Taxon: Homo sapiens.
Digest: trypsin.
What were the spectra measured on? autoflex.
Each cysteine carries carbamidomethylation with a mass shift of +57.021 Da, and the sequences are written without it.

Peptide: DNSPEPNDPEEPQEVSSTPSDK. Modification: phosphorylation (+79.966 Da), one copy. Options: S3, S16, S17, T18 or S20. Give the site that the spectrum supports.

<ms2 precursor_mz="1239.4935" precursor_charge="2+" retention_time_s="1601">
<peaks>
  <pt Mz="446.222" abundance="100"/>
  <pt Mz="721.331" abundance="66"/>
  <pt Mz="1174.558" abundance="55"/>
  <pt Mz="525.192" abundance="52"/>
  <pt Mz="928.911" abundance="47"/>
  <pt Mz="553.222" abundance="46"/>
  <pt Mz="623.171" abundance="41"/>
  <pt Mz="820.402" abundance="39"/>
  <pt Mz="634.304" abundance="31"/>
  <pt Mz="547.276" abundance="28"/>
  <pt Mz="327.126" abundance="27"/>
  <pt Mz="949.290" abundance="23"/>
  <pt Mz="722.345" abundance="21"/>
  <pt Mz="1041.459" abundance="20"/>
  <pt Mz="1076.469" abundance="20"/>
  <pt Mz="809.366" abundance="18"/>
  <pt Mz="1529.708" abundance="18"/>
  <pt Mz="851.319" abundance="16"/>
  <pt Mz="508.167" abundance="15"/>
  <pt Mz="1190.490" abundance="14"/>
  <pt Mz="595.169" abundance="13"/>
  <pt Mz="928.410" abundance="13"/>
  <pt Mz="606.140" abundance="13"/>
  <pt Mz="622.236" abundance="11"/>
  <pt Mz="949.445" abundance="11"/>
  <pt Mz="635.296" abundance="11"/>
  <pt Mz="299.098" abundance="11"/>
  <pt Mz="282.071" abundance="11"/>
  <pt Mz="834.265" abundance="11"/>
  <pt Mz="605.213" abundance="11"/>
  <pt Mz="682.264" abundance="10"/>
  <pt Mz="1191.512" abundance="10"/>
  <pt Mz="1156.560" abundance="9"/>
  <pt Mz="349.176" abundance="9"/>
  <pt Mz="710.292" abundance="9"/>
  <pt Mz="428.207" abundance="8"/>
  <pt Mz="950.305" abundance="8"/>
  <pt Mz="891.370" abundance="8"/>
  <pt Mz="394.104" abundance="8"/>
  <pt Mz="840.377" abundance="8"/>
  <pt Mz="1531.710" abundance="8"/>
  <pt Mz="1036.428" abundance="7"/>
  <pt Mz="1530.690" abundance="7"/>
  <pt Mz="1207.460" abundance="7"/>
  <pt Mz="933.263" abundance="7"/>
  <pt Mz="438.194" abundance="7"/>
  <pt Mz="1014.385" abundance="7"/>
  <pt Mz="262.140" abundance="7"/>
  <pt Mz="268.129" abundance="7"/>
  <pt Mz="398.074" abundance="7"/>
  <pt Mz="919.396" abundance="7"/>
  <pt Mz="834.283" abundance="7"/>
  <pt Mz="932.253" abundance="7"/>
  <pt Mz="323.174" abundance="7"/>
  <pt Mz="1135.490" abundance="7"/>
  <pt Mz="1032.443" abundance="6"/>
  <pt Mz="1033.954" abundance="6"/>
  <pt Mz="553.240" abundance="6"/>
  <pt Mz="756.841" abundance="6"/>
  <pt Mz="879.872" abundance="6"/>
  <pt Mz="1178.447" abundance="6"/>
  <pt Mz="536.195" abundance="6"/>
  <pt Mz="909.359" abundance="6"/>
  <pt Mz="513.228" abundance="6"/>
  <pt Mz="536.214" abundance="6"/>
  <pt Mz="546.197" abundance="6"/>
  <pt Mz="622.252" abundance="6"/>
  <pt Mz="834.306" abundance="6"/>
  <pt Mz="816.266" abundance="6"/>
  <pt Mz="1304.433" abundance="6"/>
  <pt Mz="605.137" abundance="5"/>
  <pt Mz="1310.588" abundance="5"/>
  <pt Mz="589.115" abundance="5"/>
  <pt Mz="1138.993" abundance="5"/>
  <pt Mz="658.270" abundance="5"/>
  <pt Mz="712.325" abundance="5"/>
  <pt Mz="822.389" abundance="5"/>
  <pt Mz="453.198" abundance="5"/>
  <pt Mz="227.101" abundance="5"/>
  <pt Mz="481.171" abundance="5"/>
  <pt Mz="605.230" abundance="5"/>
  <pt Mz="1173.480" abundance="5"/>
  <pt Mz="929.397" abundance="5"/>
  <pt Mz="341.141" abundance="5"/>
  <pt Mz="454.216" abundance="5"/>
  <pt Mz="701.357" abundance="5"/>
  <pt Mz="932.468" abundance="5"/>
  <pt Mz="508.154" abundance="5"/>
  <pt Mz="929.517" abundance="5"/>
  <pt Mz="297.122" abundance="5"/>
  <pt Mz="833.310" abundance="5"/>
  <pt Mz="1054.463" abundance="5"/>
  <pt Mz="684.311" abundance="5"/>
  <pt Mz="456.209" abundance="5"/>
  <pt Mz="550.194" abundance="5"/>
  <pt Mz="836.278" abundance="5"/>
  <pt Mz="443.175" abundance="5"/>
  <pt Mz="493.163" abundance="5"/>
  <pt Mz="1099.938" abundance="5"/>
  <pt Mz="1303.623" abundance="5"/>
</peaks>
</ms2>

S3 fits b5 at 623.171, y7 at 721.331 and y11 at 1174.558; the alternative, S16, fails to. It is S3, and not S17, that fits b5 at 623.171, y7 at 721.331 and y11 at 1174.558. On the basis of b5 at 623.171, y7 at 721.331 and y11 at 1174.558, the site that fits is S3, not T18. The modification resides on S3; written in full, DNS[Phospho]PEPNDPEEPQEVSSTPSDK.

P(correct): 0.99
Fragment matches:
| m/z | ion |
|---|---|
| 227.101 | int. PE |
| 262.140 | y2 |
| 299.098 | b3-H3PO4 |
| 349.176 | y3 |
| 428.207 | y4-H2O |
| 438.194 | int. PEPN |
| 446.222 | y4 |
| 453.198 | int. PEEP |
| 525.192 | b5-H3PO4 |
| 547.276 | y5 |
| 553.222 | int. PEPND |
| 606.140 | b5-NH3 |
| 622.252 | b6-H3PO4 |
| 623.171 | b5 |
| 634.304 | y6 |
| 682.264 | int. PNDPEE |
| 721.331 | y7 |
| 756.841 | y14-NH3^2 |
| 816.266 | b7-H2O |
| 820.402 | y8 |
| 834.265 | b7 |
| 851.319 | b8-H3PO4 |
| 879.872 | y16^2 |
| 919.396 | y17-H2O^2 |
| 928.410 | y17^2 |
| 932.253 | b8-NH3 |
| 933.263 | b8-NH3 13C |
| 949.290 | b8 |
| 949.445 | y9 |
| 1032.443 | y19-H2O^2 |
| 1041.459 | y19^2 |
| 1156.560 | y11-H2O |
| 1173.480 | y21-NH3^2 |
| 1174.558 | y11 |
| 1190.490 | precursor-H3PO4^2 |
| 1304.433 | b11 |
| 1529.708 | y14 |